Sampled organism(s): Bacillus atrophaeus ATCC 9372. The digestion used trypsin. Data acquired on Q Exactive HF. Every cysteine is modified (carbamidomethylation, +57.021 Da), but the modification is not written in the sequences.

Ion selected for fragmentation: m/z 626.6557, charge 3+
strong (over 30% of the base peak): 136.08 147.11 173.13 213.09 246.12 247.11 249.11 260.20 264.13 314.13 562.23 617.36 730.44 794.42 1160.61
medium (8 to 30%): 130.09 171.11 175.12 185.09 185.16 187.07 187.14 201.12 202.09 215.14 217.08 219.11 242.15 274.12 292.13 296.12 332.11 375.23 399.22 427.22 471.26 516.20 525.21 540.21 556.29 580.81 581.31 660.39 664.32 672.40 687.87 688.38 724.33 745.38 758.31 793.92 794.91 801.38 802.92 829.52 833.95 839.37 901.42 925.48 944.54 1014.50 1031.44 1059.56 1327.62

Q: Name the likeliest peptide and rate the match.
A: QYPDTITDDVLNKDIK
Estimated confidence: secure

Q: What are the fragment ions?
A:
- y2, 260.20
- a2, 264.13
- imm. Y, 136.08
- y10, 1160.61
- y1, 147.11
- y14++ iso1, 794.42
- int(PD), 213.09
- y5, 617.36
- int(PDT), 314.13
- y6, 730.44
- b2-H2O, 274.12
- int(TI-CO), 187.14
- y14++, 793.92
- b9-H2O, 1031.44
- y13++, 745.38
- b2, 292.13
- y3, 375.23
- y1-NH3, 130.09
- y10++ iso1, 581.31
- y8, 944.54
- int(PDT-H2O), 296.12
- y9, 1059.56
- y12++ iso1, 688.38
- y12++, 687.87
- int(LNKD), 471.26
- y10++, 580.81
- int(DT), 217.08
- int(TDD), 332.11
- int(TI), 215.14
- y7, 829.52
- int(PDTI), 427.22
- int(PD-CO), 185.09
- b7-H2O, 801.38

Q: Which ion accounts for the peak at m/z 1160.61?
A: For m/z 1160.61, the assignment is y10: the last 10 residues (TDDVLNKDIK), charge 1+.

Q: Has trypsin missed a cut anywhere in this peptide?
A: missed=1; after K13.

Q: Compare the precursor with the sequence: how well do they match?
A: Using the theoretical m/z of 626.6546, one obtains an error of +1.8 ppm.

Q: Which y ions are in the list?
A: y1, y2, y3, y5, y6, y7, y8, y9, y10, y12, y13 and y14.